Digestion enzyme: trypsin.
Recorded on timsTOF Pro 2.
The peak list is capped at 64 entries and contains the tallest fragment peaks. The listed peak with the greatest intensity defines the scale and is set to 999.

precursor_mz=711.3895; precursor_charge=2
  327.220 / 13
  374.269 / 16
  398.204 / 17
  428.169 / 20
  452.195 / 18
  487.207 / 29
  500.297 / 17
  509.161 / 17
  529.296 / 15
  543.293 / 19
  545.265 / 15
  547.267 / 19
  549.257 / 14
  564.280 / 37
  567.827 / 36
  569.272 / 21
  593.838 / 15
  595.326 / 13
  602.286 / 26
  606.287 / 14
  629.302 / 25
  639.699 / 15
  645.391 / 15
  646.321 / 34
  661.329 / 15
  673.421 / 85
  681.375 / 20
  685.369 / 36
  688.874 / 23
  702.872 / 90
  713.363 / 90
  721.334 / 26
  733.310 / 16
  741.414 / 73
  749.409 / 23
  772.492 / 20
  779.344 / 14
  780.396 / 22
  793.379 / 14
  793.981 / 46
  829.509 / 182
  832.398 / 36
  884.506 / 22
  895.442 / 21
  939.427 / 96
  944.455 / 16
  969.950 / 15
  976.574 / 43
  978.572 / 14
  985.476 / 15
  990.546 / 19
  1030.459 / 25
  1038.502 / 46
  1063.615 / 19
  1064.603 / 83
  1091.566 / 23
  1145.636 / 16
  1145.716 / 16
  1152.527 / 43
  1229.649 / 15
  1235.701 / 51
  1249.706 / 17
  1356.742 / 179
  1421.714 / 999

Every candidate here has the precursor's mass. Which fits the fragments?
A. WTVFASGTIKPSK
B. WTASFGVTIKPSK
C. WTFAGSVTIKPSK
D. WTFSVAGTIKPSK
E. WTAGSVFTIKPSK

Option: B; peptide: WTASFGVTIKPSK. Number of matched b and y ions: 3 for A, 7 for B, 4 for C, 3 for D and 5 for E.

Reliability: 0.99
Assigned peaks:
y11²⁺	567.827
y6	673.421
parent-NH3²⁺	702.872
y7	772.492
y8	829.509
b8-H2O	832.398
y9	976.574
y10	1063.615
y12	1235.701